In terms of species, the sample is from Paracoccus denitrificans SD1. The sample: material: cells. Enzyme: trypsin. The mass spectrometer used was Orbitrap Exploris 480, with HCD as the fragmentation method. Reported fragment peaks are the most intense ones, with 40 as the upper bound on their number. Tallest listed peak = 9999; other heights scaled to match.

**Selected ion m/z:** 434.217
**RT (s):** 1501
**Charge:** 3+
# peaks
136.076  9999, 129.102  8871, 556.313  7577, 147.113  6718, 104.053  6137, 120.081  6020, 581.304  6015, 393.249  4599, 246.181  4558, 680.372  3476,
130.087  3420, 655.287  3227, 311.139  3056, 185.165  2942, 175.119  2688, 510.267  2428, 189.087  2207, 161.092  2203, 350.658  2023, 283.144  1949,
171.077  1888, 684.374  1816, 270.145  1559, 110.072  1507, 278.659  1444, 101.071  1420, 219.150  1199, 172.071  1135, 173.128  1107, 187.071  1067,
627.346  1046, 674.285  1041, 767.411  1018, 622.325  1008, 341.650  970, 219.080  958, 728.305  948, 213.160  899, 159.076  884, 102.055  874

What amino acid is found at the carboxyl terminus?
Lysine, i.e. K.

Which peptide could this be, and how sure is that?
MKGEGNGAYFVK
Est. probability: 99%

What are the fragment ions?
imm Y at 136.076 | y1-H2O at 129.102 | y4 at 556.313 | y1 at 147.113 | imm M at 104.053 | imm F at 120.081 | y3 at 393.249 | y2 at 246.181 | y1-NH3 at 130.087 | internal YF at 311.139 | internal YF-CO at 283.144 | y6 at 684.374 | y4-NH3++ at 270.145 | y4++ at 278.659 | internal GN at 172.071 | internal GE at 187.071 | y5 at 627.346 | b7 at 674.285 | b8-NH3 at 728.305 | internal GE-CO at 159.076 | imm E at 102.055

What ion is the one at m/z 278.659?
m/z: 278.659 | Ion: y4++ | Description: the last 4 residues (YFVK), charge 2+

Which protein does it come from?
Glutamate dehydrogenase (Pden_3872, A1B8U4), residues 298 to 309.

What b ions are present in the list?
b7.

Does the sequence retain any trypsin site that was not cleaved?
1, namely after K2.